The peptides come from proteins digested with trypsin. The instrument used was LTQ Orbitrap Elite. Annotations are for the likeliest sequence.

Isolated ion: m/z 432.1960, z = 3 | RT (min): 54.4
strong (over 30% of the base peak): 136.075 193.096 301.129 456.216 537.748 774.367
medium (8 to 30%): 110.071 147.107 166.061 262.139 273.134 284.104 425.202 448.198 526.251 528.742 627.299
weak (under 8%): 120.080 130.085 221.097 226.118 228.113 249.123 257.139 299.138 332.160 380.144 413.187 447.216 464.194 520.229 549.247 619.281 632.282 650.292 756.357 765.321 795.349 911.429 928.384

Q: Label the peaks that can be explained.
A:
- immonium H, 110.07
- immonium F, 120.08
- y1-NH3+, 130.09
- immonium Y, 136.08
- a2+, 193.10
- internal FT, 249.12
- y2+, 262.14
- internal YH-CO, 273.13
- internal YH, 301.13
- internal TYD, 380.14
- y9+++, 413.19
- y3+, 425.20
- y7-H2O++, 447.22
- internal YHF, 448.20
- y7++, 456.22
- internal YYH, 464.19
- y4+, 526.25
- y8-H2O++, 528.74
- y8++, 537.75
- internal YHFT, 549.25
- y9++, 619.28
- y5+, 627.30
- y6-H2O+, 756.36
- y6+, 774.37
- y7+, 911.43

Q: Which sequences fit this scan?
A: GYYHFTTYDK (confidence 99%)